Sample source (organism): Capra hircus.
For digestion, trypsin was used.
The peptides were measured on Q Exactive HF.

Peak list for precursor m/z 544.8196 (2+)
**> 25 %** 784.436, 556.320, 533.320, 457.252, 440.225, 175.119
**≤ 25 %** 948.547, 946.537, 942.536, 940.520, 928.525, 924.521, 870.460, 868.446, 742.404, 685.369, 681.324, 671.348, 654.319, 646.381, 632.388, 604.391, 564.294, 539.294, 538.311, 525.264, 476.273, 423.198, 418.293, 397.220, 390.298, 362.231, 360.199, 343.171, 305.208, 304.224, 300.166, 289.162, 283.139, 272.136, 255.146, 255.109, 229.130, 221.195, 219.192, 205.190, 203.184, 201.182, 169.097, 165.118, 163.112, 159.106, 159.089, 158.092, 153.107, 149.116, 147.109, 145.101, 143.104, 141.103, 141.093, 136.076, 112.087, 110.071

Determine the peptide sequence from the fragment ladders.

At charge 2+, a precursor m/z of 544.8196 gives a neutral mass of 1087.625 Da.

For the y series, read from the C-terminus and start from water plus a proton (19.018):
y1 175.119: +156.101 = R
y2 289.162: +114.043 = N
y3 360.199: +71.037 = A
y4 457.252: +97.053 = P
y5 556.320: +99.068 = V
y6 671.348: +115.028 = D
Going from the last y ion to the whole peptide (MH+): 417.28 = L/I with the terminal +304.21

b ladder as read from the N-terminus, with a proton (1.007) as the base:
b1 418.293: +417.286 = L/I with the terminal +304.21
b2 533.320: +115.027 = D
b3 632.388: +99.068 = V

The spectrum is assigned to [iTRAQ8plex]-IDVPANR, calculated mass 1087.629 Da. These steps cannot tell L from I.

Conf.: 0.98
Peak assignments: 556.320 -> y5; 457.252 -> y4; 533.320 -> b2; 175.119 -> y1; 440.225 -> y4-NH3; 671.348 -> y6; 632.388 -> b3; 418.293 -> b1; 272.136 -> y2-NH3; 539.294 -> y5-NH3; 229.130 -> y4^2; 283.139 -> int PAN; 158.092 -> y1-NH3; 169.097 -> int PA; 112.087 -> imm R-NH3; 141.103 -> int PA-CO; 654.319 -> y6-NH3; 360.199 -> y3; 390.298 -> a1; 289.162 -> y2; 343.171 -> y3-NH3